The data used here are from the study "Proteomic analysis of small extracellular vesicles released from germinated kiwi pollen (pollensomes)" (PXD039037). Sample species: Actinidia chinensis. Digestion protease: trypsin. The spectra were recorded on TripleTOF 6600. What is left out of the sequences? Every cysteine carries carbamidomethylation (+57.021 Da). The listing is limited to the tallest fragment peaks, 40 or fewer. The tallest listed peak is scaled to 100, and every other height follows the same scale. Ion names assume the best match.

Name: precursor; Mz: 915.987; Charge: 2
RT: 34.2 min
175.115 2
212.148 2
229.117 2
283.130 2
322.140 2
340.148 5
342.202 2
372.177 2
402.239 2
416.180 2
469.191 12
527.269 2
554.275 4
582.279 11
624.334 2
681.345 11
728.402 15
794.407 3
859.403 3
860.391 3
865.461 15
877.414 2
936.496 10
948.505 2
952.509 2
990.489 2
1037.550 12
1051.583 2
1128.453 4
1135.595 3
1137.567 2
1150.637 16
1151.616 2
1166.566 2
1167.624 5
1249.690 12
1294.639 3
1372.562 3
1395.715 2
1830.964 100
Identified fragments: 402.24 y3 +INR, 728.40 y6 +PTQ, 865.46 y7 +H, 936.50 y8 +A, 1037.55 y9 +T, 1150.64 y10 +L, 1249.69 y11 +V, 340.15 b3 +[Gln->pyro-Glu]-QEV, 469.19 b4 +E, 582.28 b5 +I, 681.35 b6 +V, 322.14 b3-18, 948.51 b9-18, 1830.96 parent, 229.12 int EV, 342.20 int VEI
Candidate: [Gln->pyro-Glu]-QEVEIVLTAHPTQINR (0.99)
Matched intensity: 78%
Bonds covered: 9 of 15
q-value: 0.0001
Order not shown by the fragments: Q1-V3, P11-Q13, I14-R16